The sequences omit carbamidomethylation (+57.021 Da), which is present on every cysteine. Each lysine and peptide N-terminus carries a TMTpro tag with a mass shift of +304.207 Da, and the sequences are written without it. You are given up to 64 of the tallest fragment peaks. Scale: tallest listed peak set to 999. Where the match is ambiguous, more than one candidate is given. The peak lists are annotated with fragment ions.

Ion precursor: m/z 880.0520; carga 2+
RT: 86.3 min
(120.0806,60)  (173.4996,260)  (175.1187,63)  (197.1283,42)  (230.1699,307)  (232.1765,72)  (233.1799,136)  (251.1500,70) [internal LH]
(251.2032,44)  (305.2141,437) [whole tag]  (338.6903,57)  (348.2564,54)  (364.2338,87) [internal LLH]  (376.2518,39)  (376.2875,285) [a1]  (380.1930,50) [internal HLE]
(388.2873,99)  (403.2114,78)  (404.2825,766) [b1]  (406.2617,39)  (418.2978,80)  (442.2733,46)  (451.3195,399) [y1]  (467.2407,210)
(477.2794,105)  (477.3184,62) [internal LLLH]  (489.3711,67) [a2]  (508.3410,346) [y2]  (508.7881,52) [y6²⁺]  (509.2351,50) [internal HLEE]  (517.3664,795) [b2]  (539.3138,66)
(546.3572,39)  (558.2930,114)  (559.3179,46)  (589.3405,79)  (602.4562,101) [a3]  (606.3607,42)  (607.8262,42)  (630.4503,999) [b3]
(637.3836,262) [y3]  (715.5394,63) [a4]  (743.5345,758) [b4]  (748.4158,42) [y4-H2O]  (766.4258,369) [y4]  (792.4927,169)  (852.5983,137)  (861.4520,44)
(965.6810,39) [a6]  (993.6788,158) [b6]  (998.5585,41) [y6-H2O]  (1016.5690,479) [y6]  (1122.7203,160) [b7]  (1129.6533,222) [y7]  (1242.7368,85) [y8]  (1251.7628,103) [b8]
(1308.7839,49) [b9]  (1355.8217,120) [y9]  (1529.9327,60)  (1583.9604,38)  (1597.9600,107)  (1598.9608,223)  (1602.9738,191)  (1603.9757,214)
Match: VLLLHLEEGK
Certainty: 99%
Modified residues: only the fixed ones
Precursor error: -0.3 ppm
Share of listed intensity explained: 69%
Bond coverage: 8 of 9
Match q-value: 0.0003
Protein's organism: Rattus norvegicus

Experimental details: The sample material stems from Rattus norvegicus. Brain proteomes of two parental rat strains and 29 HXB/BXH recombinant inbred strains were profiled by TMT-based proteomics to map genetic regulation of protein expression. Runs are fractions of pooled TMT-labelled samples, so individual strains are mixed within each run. The sample: material: whole brain. Digestion protease: trypsin. Tandem mass spectra were obtained on Orbitrap Fusion by means of HCD fragmentation.